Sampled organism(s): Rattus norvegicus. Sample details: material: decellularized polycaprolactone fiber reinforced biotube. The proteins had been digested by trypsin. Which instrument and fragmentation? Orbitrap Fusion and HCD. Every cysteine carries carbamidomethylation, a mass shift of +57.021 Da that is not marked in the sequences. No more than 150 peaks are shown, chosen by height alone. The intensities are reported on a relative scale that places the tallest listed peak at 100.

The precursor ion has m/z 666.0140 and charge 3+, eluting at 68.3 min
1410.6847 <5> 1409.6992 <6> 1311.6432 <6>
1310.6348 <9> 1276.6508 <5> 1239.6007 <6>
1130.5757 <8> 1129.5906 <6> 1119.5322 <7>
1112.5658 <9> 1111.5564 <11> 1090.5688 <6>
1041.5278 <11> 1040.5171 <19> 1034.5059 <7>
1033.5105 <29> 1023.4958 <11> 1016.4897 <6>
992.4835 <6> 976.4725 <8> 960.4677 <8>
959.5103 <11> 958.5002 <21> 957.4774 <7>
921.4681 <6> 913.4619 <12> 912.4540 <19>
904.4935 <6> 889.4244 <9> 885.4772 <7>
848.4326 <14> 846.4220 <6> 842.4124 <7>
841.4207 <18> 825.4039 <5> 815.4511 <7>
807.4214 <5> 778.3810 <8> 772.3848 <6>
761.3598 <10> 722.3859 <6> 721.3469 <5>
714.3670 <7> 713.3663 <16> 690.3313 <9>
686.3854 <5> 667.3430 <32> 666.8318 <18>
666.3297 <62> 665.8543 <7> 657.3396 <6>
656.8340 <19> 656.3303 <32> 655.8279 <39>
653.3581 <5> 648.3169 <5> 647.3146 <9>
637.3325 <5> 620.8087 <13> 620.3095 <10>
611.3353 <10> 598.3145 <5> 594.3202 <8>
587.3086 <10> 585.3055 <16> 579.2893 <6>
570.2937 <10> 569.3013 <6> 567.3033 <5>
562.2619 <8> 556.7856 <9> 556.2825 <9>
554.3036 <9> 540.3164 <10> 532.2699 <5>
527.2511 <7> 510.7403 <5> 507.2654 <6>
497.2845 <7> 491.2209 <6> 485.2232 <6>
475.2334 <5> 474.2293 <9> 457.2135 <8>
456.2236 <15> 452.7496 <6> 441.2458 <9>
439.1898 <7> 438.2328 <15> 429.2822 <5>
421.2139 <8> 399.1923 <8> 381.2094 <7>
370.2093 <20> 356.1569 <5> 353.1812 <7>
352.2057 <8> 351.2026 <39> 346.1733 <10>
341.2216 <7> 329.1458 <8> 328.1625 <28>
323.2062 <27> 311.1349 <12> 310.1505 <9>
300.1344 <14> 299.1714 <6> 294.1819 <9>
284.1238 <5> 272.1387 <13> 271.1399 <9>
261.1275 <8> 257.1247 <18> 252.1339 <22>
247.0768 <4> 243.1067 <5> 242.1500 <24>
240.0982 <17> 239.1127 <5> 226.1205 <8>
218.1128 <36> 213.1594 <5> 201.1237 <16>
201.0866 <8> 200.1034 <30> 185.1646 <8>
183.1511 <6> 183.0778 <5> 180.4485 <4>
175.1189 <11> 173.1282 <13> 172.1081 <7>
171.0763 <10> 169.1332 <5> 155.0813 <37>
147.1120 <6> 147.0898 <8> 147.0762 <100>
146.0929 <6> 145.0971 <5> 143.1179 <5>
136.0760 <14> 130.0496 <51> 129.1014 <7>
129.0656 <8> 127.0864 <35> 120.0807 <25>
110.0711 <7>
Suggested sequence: GPPVSFQQAQAQAVLQQAQ, near certain
Modified residues: none | Chemical formula: C87H138N26O28 | Precursor mass error: +1.4 ppm | Explained intensity: 47% | Bond coverage: 17 of 18 | Protein: Alpha 4 type V collagen (Col5a3, Q9JI04) | Taxon: Rattus norvegicus | Measured neutral mass: 1995.020 Da | Order taken from the database: G1-P2
Labelled peaks: y1 147.0762, y2 218.1128, y3 346.1733, y4 474.2293, y5 587.3086, y6 686.3854, y8 885.4772, b2 155.0813, b3 252.1339, b4 351.2026, b5 438.2328, b6 585.3055, b7 713.3663, b8 841.4207, b9 912.4540, b10 1040.5171, b11 1111.5564, b12 1239.6007, b13 1310.6348, b14 1409.6992, y1-H2O 129.0656, y1-NH3 130.0496, y2-H2O 200.1034, y2-NH3 201.0866, y3-H2O 328.1625, y3-NH3 329.1458, y5-NH3 570.2937, b10-NH3 1023.4958, a2 127.0864, a4 323.2062, int VL-CO 185.1646, int VL 213.1594, int LQ 242.1500, int QQ 257.1247, int AQA 271.1399, int PPV 294.1819, int QAV 299.1714, int LQQ 370.2093, int PPVS 381.2094, int LQQA 441.2458, int SFQQ 491.2209, F immonium 120.0807, b4+i 352.2057, y4+i 475.2334, b7+i 714.3670, b9+i 913.4619, b10+i 1041.5278, b11+i 1112.5658, b13+i 1311.6432